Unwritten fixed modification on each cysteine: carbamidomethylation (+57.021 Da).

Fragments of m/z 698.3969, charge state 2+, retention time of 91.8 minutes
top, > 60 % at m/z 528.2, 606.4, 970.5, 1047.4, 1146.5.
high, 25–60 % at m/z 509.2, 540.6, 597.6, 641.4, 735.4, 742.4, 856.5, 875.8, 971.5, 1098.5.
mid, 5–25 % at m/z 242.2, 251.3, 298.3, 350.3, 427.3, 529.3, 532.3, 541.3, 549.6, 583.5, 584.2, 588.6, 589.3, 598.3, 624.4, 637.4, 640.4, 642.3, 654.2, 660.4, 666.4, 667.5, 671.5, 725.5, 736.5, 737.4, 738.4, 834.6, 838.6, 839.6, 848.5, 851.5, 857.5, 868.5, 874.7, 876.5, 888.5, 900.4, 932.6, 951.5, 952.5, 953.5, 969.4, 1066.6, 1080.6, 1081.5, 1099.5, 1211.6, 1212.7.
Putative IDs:
- ALLQNNTLTELR[Label:13C(6)15N(4)] - 0.99
Modified residues: a heavy SILAC label on R12
Molecular formula: C53[13C]6H104N14[15N]4O20
Mass error: +2.5 ppm
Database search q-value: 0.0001
Protein: Leiomodin-1 (LMOD1, P29536)
Protein positions: 410-421
Observed mass: 1394.779 Da
Residues the ladder does not order: A1-L2, E10-R12
Peak annotations:
m/z 298.3: y2 or b3
m/z 427.3: y3
m/z 528.2: y4
m/z 529.3: y4 iso1
m/z 606.4: y10 2+
m/z 624.4: y5-NH3
m/z 637.4: b6-NH3
m/z 641.4: y5
m/z 642.3: y5 iso1
m/z 737.4: b7-H2O
m/z 742.4: y6
m/z 851.5: b8-NH3
m/z 856.5: y7
m/z 857.5: y7 iso1
m/z 868.5: b8
m/z 951.5: b9-H2O
m/z 952.5: b9-NH3 or y8-H2O
m/z 969.4: b9
m/z 970.5: y8
m/z 971.5: y8 iso1
m/z 1080.6: b10-H2O or y9-H2O
m/z 1081.5: b10-NH3 or y9-NH3
m/z 1098.5: y9
m/z 1099.5: y9 iso1
m/z 1211.6: y10 or b11

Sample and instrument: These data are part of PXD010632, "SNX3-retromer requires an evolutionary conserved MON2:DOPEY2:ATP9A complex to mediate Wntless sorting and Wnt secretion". The material is from Homo sapiens. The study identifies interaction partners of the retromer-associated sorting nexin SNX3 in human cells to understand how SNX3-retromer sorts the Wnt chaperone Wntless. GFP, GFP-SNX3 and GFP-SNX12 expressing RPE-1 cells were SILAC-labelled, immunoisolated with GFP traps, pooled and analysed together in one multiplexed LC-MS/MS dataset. Sample details: strain: RPE-1; material: cell lysate; extract: GFP nanotrap immunoprecipitation; silac channels: GFP (light), GFP-SNX3 (medium), GFP-SNX12 (heavy). Proteolytic enzyme: trypsin. Fragmentation: CID; instrument: LTQ Orbitrap Velos. Fragment m/z values are accurate only to about 0.5.